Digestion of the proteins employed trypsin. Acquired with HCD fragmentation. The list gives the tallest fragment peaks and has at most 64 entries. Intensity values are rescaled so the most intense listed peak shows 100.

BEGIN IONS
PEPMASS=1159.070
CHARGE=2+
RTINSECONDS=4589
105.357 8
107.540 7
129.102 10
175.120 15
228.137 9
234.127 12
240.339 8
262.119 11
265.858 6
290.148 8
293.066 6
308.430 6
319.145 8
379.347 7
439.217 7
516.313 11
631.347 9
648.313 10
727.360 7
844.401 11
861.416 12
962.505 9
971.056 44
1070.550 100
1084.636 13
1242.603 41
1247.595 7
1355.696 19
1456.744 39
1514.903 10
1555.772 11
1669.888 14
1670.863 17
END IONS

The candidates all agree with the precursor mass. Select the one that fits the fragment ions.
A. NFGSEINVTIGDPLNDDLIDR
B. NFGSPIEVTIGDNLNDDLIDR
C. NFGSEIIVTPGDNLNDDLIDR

The answer is A. Looking at matched b and y ions, we get 13 for A, 6 for B and 6 for C.

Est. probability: 99%
Explained peaks: y1 = 175.120, y2 = 290.148, y4 = 516.313, y5 = 631.347, y9 = 1070.550, y11 = 1242.603, y12 = 1355.696, y13 = 1456.744, y14 = 1555.772, b2 = 262.119, b3 = 319.145, b6 = 648.313, b8 = 861.416, b12 = 1247.595, b8-NH3 = 844.401, a2 = 234.127, internal IN = 228.137